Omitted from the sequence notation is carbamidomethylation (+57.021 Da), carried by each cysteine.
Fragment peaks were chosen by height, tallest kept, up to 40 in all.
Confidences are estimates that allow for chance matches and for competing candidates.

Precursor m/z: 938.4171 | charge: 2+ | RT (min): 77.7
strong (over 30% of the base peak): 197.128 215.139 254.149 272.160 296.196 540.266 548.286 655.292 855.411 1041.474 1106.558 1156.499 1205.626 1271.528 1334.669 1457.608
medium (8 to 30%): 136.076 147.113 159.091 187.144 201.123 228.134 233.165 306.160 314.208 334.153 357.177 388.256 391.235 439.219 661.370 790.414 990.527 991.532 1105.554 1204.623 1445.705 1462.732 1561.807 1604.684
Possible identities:
- GTLFWDDGESIDTYEK, 99%
Mods: none; Calculated monoisotopic mass: 1874.8210 Da; Precursor mass error: -0.7 ppm; Share of listed intensity explained: 48%; Backbone bonds with an ion: 10 of 15; From protein: Sucrase-isomaltase, intestinal (Sis, F8VQM5); Position in protein: 1713-1728; Species: Mus musculus; Precursor neutral mass: 1874.820 Da
Fragment assignments:
y1: 147.11
y3: 439.22
y4: 540.27
y5: 655.29
y7: 855.41
y9: 1041.47
y10: 1156.50
y11: 1271.53
y12: 1457.61
y13: 1604.68
b3: 272.16
b3-H2O: 254.15
internal SI: 201.12
internal FW-CO: 306.16
internal FW: 334.15
Y immonium: 136.08
W immonium: 159.09
Probable second peptide in the scan: ITVVQEVDTVEICGALK (2+, m/z 937.50): b2 215.14, b3 314.21, y4 388.26, y5 548.29, y6 661.37, y7 790.41, y9 990.53, y10 1105.55, y11 1204.62

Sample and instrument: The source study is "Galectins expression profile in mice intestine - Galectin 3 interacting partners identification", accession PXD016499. Sample: Mus musculus. Recorded for this sample: strain: C57BL/6; material: jejunum enterocytes. Protein cleavage by trypsin. The method of fragmentation was HCD.